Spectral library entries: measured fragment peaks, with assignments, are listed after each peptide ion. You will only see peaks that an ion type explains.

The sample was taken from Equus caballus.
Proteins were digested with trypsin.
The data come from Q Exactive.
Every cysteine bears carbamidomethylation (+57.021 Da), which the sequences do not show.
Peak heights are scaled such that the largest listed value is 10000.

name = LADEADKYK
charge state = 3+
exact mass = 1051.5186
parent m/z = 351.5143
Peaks
102.0554/2230 (imm E)
129.1024/10000 (y1-H2O)
130.0864/2200 (y1-NH3)
136.0757/1306 (imm Y)
147.1129/2117 (y1)
157.1336/1781 (a2)
185.1283/392 (b2)
292.1654/750 (y2-H2O)
298.1025/420 (internal ADE-H2O)
310.1762/2440 (y2)
315.1657/503 (internal ADK)
316.1139/987 (internal ADE)
368.1873/1266 (y6-H2O 2+)
407.1917/475 (internal DKY)
431.1406/420 (internal DEAD)
434.7057/771 (y7 2+)
438.2712/1803 (y3)
478.2298/906 (internal ADKY)
553.2979/1103 (y4)
624.3348/2966 (y5)
735.3682/642 (y6-H2O)
753.3772/1471 (y6)
868.4030/873 (y7)
$$$$
P(correct): 0.99

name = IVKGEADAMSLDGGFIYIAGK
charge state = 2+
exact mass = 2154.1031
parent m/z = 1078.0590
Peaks
101.1079/337 (imm K)
104.0532/533 (imm M)
120.0810/2512 (imm F)
129.1024/10000 (y1-H2O)
130.0862/848 (y1-NH3)
136.0758/2600 (imm Y)
147.1128/1357 (y1)
185.1649/1655 (a2)
186.1237/1089 (y2-H2O)
187.0712/447 (internal GE)
204.1343/2505 (y2)
213.1594/600 (b2)
228.1703/557 (internal VK)
249.1595/703 (internal IY-CO)
258.1087/699 (internal GEA)
275.1713/3918 (y3)
277.1548/623 (internal IY)
315.1662/578 (internal KGE)
377.1450/379 (internal DGGF)
386.2028/573 (internal KGEA)
388.2552/1440 (y4)
398.2755/341 (b4)
527.3179/328 (b5)
551.3190/1615 (y5)
598.3558/386 (b6)
664.4024/497 (y6)
925.5109/490 (y9)
1230.6017/325 (b12)
1240.6506/499 (y12)
1371.6906/410 (y13)
$$$$
P(correct): 0.99